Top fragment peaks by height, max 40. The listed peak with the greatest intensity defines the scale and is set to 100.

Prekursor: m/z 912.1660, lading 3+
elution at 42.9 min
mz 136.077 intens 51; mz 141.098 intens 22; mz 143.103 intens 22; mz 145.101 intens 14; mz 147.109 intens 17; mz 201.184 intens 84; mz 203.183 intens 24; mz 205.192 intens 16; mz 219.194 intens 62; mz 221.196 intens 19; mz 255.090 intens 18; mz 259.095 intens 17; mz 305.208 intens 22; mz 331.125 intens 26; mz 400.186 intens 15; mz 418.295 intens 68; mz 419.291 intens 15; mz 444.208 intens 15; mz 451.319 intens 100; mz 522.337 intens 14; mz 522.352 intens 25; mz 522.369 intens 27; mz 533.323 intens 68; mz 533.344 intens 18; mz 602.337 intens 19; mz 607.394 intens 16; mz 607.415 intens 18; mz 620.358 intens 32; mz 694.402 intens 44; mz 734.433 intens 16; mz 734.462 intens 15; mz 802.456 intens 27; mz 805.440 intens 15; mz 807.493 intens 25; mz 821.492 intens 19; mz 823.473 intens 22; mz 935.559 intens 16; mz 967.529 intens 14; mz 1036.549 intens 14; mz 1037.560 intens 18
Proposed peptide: TNDLAGDGTTTSVVLAQGLIAEGVK[iTRAQ8plex] - 60%
Fragment matches: 331.13 (b3) | 444.21 (b4) | 451.32 (y1) | 607.42 (y3) | 807.49 (y5)

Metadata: organism=Arachis hypogaea. The proteins had been digested by trypsin. The mass spectrometer was TripleTOF 5600.